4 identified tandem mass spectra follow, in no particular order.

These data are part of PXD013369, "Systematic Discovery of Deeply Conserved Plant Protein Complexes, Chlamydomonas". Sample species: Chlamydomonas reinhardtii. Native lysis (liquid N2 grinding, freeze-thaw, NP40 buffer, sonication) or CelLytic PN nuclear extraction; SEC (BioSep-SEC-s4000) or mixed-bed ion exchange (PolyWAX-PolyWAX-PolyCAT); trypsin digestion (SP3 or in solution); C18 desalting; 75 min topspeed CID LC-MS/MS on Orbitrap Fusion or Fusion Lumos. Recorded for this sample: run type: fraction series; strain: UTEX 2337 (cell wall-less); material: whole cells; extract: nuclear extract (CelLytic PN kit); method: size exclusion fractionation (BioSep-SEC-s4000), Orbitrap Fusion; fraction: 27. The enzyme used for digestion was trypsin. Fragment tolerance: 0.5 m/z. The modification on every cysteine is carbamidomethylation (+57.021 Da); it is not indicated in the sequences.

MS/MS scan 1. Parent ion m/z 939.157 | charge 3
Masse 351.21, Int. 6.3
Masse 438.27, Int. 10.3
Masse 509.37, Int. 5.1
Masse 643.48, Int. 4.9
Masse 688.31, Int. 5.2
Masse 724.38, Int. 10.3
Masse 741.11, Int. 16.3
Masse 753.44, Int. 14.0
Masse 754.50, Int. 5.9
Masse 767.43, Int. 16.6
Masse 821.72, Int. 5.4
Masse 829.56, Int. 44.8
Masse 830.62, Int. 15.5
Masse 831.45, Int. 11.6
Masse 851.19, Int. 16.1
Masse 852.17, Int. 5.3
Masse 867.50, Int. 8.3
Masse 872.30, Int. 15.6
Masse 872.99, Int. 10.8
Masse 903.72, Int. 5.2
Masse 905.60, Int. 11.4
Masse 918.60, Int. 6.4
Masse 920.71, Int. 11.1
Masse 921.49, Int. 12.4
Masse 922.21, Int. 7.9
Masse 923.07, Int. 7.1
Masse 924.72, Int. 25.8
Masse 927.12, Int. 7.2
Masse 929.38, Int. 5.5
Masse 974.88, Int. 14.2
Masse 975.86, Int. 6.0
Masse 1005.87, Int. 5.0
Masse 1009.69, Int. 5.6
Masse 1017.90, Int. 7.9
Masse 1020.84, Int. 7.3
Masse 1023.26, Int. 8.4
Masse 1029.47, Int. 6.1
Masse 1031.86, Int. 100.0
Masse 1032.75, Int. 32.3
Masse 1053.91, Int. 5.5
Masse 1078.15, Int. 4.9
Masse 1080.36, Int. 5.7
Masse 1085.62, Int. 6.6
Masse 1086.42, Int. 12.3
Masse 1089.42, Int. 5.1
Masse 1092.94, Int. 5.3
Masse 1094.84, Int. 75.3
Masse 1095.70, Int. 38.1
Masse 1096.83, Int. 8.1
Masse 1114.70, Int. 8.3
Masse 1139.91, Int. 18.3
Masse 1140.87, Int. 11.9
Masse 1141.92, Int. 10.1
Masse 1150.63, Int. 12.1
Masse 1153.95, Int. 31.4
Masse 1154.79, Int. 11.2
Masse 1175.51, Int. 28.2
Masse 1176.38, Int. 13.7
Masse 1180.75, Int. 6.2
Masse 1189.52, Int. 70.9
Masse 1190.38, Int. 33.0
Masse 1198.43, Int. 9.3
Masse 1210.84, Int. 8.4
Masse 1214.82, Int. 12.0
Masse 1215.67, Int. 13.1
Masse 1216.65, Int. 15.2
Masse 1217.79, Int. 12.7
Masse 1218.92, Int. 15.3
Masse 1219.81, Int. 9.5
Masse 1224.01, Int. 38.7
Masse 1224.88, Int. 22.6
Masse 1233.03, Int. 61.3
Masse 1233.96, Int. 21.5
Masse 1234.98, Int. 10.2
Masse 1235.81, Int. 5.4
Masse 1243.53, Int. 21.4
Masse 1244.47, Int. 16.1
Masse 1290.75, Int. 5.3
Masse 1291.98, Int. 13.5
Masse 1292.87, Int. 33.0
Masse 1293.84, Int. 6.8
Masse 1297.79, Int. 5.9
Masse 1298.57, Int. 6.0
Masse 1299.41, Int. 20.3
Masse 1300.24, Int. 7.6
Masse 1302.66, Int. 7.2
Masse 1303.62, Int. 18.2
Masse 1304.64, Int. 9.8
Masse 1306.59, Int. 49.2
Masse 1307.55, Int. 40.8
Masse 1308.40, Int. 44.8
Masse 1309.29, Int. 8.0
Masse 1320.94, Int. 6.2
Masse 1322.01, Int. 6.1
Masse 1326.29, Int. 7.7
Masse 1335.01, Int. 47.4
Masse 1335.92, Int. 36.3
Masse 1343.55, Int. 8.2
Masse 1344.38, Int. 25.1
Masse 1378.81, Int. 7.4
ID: TVEGEEISLRPLRPGGN(+0.98)AANPFASFGK (85%)
Modified residues: deamidation on N17 | Elemental formula: C124H195N35O40 | Order not shown by the fragments: G4-E5, S8-R10, P11-R13, P14-N17, P21-F22
Peak labels: 351.21 [y3 +FGK], 438.27 [y4 +S], 509.37 [y5 +A], 753.44 [y7 +PF], 867.50 [y8 +N], 1009.69 [y10 +AA], 1029.47 [y20^2+], 1086.42 [y21^2+ +I], 1150.63 [y22^2+ +E], 1243.53 [y24^2+ +GE], 829.56 [y24^3+], 1308.40 [y25^2+ +E], 905.60 [y26^3+ +V], 1114.70 [b10], 741.11 [b13^2+ +PLR], 974.88 [b19^2+], 1031.86 [b20^2+ +N], 1153.95 [b22^2+ +PF], 1189.52 [b23^2+ +A], 1233.03 [b24^2+ +S], 1306.59 [b25^2+ +F], 1335.01 [b26^2+ +G], 921.49 [y9-17], 1023.26 [b20-18^2+], 754.50 [y7 isotope]

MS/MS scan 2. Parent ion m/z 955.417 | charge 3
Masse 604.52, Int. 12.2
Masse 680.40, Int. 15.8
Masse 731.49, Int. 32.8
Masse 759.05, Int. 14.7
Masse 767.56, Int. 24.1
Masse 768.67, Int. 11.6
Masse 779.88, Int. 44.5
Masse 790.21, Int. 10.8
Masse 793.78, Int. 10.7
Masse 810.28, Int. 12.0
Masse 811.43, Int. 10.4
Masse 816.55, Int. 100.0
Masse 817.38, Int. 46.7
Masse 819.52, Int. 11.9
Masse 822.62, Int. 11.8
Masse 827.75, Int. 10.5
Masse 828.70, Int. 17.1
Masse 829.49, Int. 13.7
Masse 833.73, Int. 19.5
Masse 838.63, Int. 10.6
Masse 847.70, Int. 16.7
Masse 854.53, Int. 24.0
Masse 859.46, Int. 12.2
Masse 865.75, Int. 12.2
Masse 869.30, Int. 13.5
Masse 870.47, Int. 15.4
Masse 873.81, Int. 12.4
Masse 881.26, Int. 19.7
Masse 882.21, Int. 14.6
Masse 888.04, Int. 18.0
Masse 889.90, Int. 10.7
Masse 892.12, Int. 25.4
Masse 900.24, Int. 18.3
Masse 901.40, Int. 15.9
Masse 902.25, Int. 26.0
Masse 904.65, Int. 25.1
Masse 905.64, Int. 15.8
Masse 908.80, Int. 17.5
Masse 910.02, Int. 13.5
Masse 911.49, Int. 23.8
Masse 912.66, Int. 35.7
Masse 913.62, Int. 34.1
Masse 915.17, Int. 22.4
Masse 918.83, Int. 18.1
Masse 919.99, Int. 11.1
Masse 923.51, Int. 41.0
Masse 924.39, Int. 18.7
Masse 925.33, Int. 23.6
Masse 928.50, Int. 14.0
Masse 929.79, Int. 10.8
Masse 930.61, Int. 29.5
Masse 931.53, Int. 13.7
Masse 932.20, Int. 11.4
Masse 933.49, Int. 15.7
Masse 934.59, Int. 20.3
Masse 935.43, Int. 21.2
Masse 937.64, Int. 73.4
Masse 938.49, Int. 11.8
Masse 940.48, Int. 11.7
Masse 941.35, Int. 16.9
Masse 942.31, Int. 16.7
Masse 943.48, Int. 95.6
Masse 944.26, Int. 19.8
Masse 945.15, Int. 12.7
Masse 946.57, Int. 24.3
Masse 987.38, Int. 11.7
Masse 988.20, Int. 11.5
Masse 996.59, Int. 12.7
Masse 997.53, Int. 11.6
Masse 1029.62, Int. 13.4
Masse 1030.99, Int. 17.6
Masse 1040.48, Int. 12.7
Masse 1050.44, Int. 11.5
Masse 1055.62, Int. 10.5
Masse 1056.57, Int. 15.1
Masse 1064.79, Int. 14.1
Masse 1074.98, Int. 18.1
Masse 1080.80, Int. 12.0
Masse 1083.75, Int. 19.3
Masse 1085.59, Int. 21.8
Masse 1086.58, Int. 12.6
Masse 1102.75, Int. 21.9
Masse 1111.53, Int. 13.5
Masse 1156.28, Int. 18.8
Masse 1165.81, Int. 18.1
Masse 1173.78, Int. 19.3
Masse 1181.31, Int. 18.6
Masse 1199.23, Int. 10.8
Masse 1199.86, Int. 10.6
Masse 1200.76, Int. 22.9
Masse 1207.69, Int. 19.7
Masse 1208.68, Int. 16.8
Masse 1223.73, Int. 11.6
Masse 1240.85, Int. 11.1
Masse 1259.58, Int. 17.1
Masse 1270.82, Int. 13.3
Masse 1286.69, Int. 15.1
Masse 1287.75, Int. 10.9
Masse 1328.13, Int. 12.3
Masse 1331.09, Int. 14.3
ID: LPPGVGDSSTGSGSSSGSSSSGSSSSGSSTGSGK via the M+1 peak (90%)
Modified residues: none | Elemental formula: C108H179N35O56 | Order not shown by the fragments: L1-V5, G6-T10, G11-S12, G13-S15, S16-S19, G22-S24, G27-K34
Peak labels: 680.40 [y8], 767.56 [y9 +S], 854.53 [y10 +S], 1085.59 [y13 +GSS], 1259.58 [y15 +SS], 1200.76 [y29^2+], 911.49 [b10], 1055.62 [b12 +GS], 1286.69 [b15 +GSS], 768.67 [y9 isotope], 1086.58 [y13 isotope], 1287.75 [b15 isotope]

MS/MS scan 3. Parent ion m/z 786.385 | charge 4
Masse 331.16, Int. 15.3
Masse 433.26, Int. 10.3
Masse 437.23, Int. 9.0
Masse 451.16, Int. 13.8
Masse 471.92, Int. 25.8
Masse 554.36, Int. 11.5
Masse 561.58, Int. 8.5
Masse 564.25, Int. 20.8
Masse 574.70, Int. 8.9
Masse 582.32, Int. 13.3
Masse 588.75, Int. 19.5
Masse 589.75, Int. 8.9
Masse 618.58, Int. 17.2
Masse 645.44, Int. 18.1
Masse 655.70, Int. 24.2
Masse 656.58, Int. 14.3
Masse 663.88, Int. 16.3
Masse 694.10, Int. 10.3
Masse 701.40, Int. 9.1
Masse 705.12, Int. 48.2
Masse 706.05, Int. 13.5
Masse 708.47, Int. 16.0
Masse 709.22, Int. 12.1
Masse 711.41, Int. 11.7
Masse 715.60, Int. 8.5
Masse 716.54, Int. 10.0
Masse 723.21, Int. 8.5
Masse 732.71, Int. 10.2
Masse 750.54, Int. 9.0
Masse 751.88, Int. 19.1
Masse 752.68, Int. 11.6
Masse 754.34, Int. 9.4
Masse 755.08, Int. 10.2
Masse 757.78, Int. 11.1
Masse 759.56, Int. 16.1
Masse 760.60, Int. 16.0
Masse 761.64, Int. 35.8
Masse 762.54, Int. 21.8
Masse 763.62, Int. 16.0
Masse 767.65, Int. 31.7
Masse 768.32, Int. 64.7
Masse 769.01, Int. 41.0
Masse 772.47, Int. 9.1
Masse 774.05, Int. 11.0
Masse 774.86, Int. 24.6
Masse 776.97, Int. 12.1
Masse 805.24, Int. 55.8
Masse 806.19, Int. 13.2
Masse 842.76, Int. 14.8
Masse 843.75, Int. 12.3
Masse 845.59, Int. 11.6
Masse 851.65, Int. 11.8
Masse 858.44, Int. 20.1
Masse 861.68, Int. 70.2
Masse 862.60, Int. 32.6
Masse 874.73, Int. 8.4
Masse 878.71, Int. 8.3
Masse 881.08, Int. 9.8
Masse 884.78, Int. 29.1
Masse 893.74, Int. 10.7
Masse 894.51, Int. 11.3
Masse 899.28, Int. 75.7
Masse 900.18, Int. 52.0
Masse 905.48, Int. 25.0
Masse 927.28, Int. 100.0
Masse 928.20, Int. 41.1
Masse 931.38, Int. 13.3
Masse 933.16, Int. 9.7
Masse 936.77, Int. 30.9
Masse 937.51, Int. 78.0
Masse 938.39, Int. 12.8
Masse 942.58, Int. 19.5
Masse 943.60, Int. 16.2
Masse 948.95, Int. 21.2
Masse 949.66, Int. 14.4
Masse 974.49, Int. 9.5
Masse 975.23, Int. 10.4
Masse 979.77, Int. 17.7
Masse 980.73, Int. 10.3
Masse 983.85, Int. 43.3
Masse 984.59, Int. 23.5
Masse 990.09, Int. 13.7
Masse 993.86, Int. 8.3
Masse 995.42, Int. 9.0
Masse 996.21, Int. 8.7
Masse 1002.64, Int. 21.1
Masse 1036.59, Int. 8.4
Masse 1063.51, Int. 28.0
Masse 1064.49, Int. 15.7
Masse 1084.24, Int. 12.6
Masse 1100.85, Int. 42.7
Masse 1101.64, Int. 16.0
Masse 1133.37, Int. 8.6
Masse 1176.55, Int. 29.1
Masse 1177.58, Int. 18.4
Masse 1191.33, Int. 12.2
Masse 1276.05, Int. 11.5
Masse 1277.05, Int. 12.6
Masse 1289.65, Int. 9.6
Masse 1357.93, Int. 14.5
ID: HCMYGLDADLIMLSLVTHEPHFCLLR via the M+1 peak (99%)
Modified residues: only the fixed ones | Elemental formula: C139H217N37O38S4 | Order not shown by the fragments: H1-Y4, G5-D7, A8-D9, V16-E19, C23-R26
Peak labels: 561.58 [y4], 708.47 [y5 +F], 845.59 [y6 +H], 942.58 [y7 +P], 705.12 [y11^2+], 761.64 [y12^2+ +L], 805.24 [y13^2+ +S], 861.68 [y14^2+ +L], 927.28 [y15^2+ +M], 983.85 [y16^2+ +I], 1133.37 [y19^2+ +ADL], 1276.05 [y22^2+ +GLD], 1063.51 [b9], 1176.55 [b10 +L], 1289.65 [b11 +I], 645.44 [b11^2+], 767.65 [b13^2+ +ML], 1100.85 [b19^2+], 1064.49 [b9 isotope], 1177.58 [b10 isotope]

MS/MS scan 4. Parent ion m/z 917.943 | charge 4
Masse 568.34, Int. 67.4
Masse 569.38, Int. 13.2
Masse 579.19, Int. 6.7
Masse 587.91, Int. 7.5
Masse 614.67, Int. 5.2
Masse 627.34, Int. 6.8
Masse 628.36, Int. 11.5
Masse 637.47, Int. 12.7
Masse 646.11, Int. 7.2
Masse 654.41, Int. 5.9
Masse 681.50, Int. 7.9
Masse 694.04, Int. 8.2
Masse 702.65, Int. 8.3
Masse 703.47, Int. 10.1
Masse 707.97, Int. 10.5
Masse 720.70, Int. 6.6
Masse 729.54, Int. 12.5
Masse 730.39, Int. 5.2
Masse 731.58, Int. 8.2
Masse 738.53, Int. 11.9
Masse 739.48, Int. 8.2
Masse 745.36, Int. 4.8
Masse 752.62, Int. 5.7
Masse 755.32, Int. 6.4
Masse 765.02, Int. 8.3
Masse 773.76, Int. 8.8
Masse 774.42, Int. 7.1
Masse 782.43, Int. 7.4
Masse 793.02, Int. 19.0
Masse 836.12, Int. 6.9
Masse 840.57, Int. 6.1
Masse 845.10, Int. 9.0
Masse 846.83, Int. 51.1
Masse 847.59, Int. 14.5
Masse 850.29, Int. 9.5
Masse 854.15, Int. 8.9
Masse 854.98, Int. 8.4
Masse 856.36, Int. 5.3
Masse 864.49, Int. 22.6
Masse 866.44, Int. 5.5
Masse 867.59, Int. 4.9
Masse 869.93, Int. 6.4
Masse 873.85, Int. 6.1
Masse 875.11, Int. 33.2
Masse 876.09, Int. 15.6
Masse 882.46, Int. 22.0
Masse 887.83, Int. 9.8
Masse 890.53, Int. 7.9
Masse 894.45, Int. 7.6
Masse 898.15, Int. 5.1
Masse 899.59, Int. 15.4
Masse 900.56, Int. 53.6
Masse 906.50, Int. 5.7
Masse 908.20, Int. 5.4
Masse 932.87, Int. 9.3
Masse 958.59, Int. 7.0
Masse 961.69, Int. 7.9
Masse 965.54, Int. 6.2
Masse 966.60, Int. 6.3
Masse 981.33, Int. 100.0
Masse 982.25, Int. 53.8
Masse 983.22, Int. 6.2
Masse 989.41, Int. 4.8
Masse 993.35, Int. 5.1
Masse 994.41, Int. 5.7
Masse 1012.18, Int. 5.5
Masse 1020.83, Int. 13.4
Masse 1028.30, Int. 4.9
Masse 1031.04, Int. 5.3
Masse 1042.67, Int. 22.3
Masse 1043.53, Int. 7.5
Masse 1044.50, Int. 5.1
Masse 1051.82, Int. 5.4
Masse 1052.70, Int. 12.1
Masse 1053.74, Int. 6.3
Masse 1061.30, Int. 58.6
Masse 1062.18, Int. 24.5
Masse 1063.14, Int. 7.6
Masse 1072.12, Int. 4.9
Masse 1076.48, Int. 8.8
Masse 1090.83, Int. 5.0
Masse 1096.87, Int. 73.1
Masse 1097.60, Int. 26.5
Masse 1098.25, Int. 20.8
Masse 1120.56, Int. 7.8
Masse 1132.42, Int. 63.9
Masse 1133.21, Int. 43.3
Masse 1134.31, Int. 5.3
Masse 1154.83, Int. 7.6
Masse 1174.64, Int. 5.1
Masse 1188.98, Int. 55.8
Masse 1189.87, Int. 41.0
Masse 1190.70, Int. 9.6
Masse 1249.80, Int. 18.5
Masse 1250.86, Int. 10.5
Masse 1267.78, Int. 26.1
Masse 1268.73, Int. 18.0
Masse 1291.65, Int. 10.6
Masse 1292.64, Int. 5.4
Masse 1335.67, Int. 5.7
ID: GRADDTEDTSGSVLAACPDPTGHHVLLVTDQYLR via the M+2 peak (99%)
Modified residues: only the fixed ones | Elemental formula: C154H244N46O56S | Order not shown by the fragments: G1-E7, D8-V13, P18-D19, P20-V25, V28-D30, Q31-R34
Peak labels: 579.19 [y4], 894.45 [y7 +VTD], 1120.56 [y9 +LL], 875.11 [y15^2+], 981.33 [y17^2+ +PD], 1061.30 [y18^2+ +C], 707.97 [y18^3+], 1096.87 [y19^2+ +A], 731.58 [y19^3+], 1132.42 [y20^2+ +A], 1188.98 [y21^2+ +L], 793.02 [y21^3+], 745.36 [b7], 1291.65 [b13], 738.53 [b15^2+ +LA], 773.76 [b16^2+ +A], 854.15 [b17^2+ +C], 845.10 [b17-18^2+], 1292.64 [b13 isotope]